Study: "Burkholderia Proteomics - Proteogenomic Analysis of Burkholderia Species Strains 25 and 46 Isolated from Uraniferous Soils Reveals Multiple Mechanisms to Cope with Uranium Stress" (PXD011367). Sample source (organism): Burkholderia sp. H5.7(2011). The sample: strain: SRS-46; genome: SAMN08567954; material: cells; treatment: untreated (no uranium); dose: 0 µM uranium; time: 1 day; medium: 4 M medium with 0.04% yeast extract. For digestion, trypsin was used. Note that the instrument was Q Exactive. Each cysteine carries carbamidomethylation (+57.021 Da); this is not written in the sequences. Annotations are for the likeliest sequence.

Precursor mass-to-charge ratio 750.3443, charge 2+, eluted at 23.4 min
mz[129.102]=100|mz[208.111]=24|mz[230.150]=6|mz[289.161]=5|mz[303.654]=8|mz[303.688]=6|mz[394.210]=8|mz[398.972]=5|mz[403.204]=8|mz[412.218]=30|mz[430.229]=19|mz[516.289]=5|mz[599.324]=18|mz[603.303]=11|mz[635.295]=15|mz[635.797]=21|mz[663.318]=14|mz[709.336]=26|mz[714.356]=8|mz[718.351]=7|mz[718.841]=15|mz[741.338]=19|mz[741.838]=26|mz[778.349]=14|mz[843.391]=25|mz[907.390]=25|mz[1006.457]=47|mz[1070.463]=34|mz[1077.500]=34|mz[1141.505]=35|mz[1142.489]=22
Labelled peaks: y3 +GGR 289.16; y4 +N 403.20; y5 +I 516.29; y6 +M(ox) 663.32; y7 +D 778.35; y8 +E 907.39; y9 +Y 1070.46; y10 +A 1141.51; y11²⁺ +K 635.30; b4 430.23; y6-CH4SO 599.32; y7-CH4SO 714.36; y8-CH4SO 843.39; y9-CH4SO 1006.46; y10-CH4SO 1077.50; b4-H2O 412.22; prec-H2O²⁺ 741.34; prec-NH3²⁺ 741.84; y11²⁺+i 635.80
Possible peptides:
1. ETKAYEDM(ox)INGGR (99%)
Mods: oxidation on M8 | Chemical formula: C61H98N18O24S | Monoisotopic mass: 1498.6722 Da | Precursor error: +1.2 ppm | Matched intensity: 63% | Cleavages seen: 9 of 12 | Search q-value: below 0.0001 | Order taken from the database: E1-T2, G11-R13